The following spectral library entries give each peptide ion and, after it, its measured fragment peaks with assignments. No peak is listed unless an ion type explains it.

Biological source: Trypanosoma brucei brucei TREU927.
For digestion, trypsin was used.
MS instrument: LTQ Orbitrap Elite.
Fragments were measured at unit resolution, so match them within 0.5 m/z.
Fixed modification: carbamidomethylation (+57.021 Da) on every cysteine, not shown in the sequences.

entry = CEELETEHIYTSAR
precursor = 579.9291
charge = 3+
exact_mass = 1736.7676
#            m/e          rel_int      assignment
===================================================
1            262.06       0.08         a2
2            272.12       0.04         b2-18
3            290.08       0.14         b2
4            419.21       0.11         b3
5            424.44       0.11         y7^2
6            434.31       0.11         y4
7            505.88       0.24         b8-18^2
8            514.82       0.19         b8^2
9            532.22       0.03         b4
10           539.43       0.31         y9^2
11           562.45       0.16         b9-18^2
12           595.04       0.14         y10-18^2
13           597.37       0.33         y5
14           598.44       0.08         y5 iso1
15           603.79       0.17         y10^2
16           660.55       0.65         y11^2
17           710.50       0.12         y6
18           711.43       0.07         y6 iso1
19           716.11       0.26         y12-18^2
20           725.09       1.00         y12^2
21           789.60       0.15         y13^2
22           847.61       0.04         y7
23           873.42       0.03         b7-18
24           1028.55      0.03         b8
Posterior probability: 99%

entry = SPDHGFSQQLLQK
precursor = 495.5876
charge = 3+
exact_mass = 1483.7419
#            m/e          rel_int      assignment
===================================================
1            147.14       0.06         y1
2            258.19       0.06         y2-17
3            275.25       0.05         y2
4            321.20       0.08         b6^2
5            379.52       0.06         y6^2
6            388.24       0.24         y3
7            419.92       0.54         b8-18^2
8            422.86       0.09         y7^2
9            428.81       1.00         b8^2
10           437.39       0.12         b4
11           483.95       0.81         b9-18^2
12           501.32       0.16         y4
13           540.50       0.21         b10-18^2
14           549.42       0.30         b10^2
15           606.00       0.13         b11^2
16           612.44       0.08         y5-17
17           629.50       0.26         y5
18           630.48       0.07         y5 iso1
19           641.40       0.15         b6
20           642.52       0.05         b6 iso1
21           650.98       0.06         y11^2
22           661.10       0.09         b12-18^2
23           669.92       0.24         b12^2
24           728.40       0.05         b7
25           856.41       0.19         b8
26           857.42       0.10         b8 iso1
Posterior probability: 99%

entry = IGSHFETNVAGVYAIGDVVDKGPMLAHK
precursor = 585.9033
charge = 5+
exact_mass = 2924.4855
#            m/e          rel_int      assignment
===================================================
1            548.49       0.33         y10^2
2            557.46       0.21         b11^2
3            572.09       0.23         y16^3
4            598.09       0.24         y11^2 or b12-18^2
5            606.94       0.15         b12^2
6            624.29       0.45         y18^3
7            647.88       0.62         y19^3
8            680.91       0.10         y20^3
9            684.09       1.00         y13^2
10           688.27       0.21         b13^2
11           696.53       0.05         y6
12           724.03       0.43         b14^2
13           740.60       0.26         y14^2
14           776.14       0.35         y15^2
15           866.61       0.08         b17^2
16           886.50       0.07         b8
Posterior probability: 99%